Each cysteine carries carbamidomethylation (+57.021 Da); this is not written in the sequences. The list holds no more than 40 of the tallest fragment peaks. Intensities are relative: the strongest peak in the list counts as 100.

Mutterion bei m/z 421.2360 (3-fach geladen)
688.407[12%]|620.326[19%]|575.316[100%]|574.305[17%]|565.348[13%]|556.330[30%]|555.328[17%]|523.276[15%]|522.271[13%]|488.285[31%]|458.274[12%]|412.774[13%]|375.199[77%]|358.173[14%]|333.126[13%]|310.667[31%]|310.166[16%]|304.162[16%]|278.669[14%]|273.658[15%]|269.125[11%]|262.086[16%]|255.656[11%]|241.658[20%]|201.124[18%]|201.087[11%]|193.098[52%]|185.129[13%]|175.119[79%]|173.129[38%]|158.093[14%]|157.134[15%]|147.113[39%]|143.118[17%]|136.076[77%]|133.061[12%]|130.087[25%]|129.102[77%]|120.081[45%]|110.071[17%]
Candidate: LKNM(+15.99)ALSIAER [98%]
Modifications: oxidation on M4
Formula: C53H96N16O17S
Protein's organism: Homo sapiens
Observed mass: 1260.686 Da
Stretches of unproven order: L1-A5
Marked peaks:
688.407[12%] "y6"|620.326[19%] "unassigned"|575.316[100%] "y5"|574.305[17%] "b5"|565.348[13%] "unassigned"|556.330[30%] "unassigned"|555.328[17%] "unassigned"|523.276[15%] "unassigned"|522.271[13%] "unassigned"|488.285[31%] "y4"|458.274[12%] "unassigned"|412.774[13%] "unassigned"|375.199[77%] "y3"|358.173[14%] "y3-NH3"|333.126[13%] "int NM(+15.99)A"|310.667[31%] "unassigned"|310.166[16%] "unassigned"|304.162[16%] "y2"|278.669[14%] "unassigned"|273.658[15%] "unassigned"|269.125[11%] "unassigned"|262.086[16%] "unassigned"|255.656[11%] "unassigned"|241.658[20%] "unassigned"|201.124[18%] "unassigned"|201.087[11%] "unassigned"|193.098[52%] "unassigned"|185.129[13%] "unassigned"|175.119[79%] "y1"|173.129[38%] "unassigned"|158.093[14%] "y1-NH3"|157.134[15%] "unassigned"|147.113[39%] "unassigned"|143.118[17%] "unassigned"|136.076[77%] "unassigned"|133.061[12%] "unassigned"|130.087[25%] "unassigned"|129.102[77%] "unassigned"|120.081[45%] "unassigned"|110.071[17%] "unassigned"

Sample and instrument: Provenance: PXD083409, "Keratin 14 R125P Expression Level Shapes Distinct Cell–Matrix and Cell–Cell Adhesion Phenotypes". Taxonomy: Homo sapiens. Experimental condition: material: integrin adhesion complexes from keratinocytes; time: 72 h culture; extract: DTBP-crosslinked integrin adhesion complex isolation, in-gel trypsin digestion. The digestion used trypsin. Run on Q Exactive HF.